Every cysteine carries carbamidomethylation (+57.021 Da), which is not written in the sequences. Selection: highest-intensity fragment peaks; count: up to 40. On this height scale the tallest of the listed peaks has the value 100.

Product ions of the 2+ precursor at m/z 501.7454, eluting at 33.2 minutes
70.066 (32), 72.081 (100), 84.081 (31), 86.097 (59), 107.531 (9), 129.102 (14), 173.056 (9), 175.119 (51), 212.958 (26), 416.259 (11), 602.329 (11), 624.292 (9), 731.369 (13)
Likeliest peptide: DGVEADLQR
Estimated confidence: firm
PTMs: none | Molecular formula: C40H67N13O17 | Monoisotopic mass: 1001.4778 Da | Matched intensity: 68% | Bond coverage: 5 of 8 | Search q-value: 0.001 | Observed mass: 1001.476 Da | Stretches of unproven order: D1-G2, A5-D6, L7-Q8
Peak annotations:
ion	m/z
y1	175.119
y3	416.259
y5	602.329
y6	731.369
b2	173.056
imm. V	72.081
imm. L/I	86.097

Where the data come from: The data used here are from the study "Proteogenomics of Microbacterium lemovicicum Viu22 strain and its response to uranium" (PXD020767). Species: Microbacterium sp. LEw-1055. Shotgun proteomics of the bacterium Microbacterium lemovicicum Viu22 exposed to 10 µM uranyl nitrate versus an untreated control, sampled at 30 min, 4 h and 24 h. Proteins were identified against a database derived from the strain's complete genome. Recorded for this sample: strain: Viu22. The sample was digested using trypsin. Recorded on Q Exactive HF.